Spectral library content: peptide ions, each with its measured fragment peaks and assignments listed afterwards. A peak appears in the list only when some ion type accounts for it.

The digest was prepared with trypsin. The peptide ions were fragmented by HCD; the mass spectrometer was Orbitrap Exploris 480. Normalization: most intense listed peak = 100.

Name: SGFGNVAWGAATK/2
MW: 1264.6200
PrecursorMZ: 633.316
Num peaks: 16
120.080 100 imm F
129.101 48 y1-H2O+
130.085 11 y1-NH3+
147.112 26 y1+
159.091 18 imm W
248.160 7 y2+
271.139 25 internal GNV
274.119 6 b3-H2O+
292.128 12 b3+
319.199 7 y3+
446.163 9 b5-NH3+
447.253 19 y5+
704.369 35 y7+
803.440 10 y8+
917.476 7 y9+
974.499 15 y10+
Certainty: very high, 99%

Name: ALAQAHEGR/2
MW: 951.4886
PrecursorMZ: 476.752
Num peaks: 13
110.071 46 imm H
112.087 23 imm R-NH3
157.133 96 a2+
158.092 18 y1-NH3+
175.119 100 y1+
185.128 47 b2+
232.140 25 y2+
361.183 33 y3+
384.690 24 y7++
498.242 45 y4+
569.280 53 y5+
697.340 26 y6+
768.375 69 y7+
Certainty: very high, 99%

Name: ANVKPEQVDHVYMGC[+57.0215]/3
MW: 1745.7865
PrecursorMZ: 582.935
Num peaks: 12
110.071 77 imm H
133.042 39 imm C(cam)
136.075 56 imm Y
169.060 11 b2-NH3+
179.048 100 y1+
186.087 50 b2+
236.069 54 y2+
285.156 14 b3+
559.781 60 b10++
609.319 20 b11++
706.311 13 internal PEQVDH
981.496 33 b9+
Certainty: very high, 99%

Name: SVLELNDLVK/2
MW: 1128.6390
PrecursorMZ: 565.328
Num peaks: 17
129.101 42 y1-H2O+
130.085 6 y1-NH3+
147.112 16 y1+
159.111 100 a2+
187.106 46 b2+
246.179 5 y2+
300.190 9 b3+
343.157 11 internal LND
359.261 5 y3+
456.240 4 internal LNDL
472.198 5 internal ELND
474.292 4 y4+
588.334 9 y5+
701.413 26 y6+
812.450 5 y7-H2O+
830.455 24 y7+
943.537 28 y8+
Certainty: very high, 99%

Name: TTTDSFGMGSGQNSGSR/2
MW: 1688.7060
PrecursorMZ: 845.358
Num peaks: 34
120.080 5 imm F
175.107 13 a2+
175.121 7 y1+
185.092 21 b2-H2O+
203.102 21 b2+
217.081 6 internal TD
286.102 9 internal TDS-H2O
286.135 9 b3-H2O+
300.120 4 internal TTD-H2O
304.113 12 internal TDS
318.129 4 internal TTD
319.171 6 y3+
401.168 5 b4-H2O+
406.203 8 y4+
419.175 5 b4+
488.198 7 b5-H2O+
503.217 4 y5-NH3+
506.206 5 b5+
520.243 11 y5+
648.300 4 y6+
692.284 5 b7-H2O+
705.326 23 y7+
792.355 17 y8+
831.364 4 y9-H2O+
832.358 6 y9-NH3+
849.378 80 y9+
980.417 24 y10+
1019.426 5 y11-H2O+
1020.410 8 y11-NH3+
1037.439 100 y11+
1184.505 35 y12+
1271.538 24 y13+
1386.558 17 y14+
1487.602 11 y15+
Certainty: very high, 99%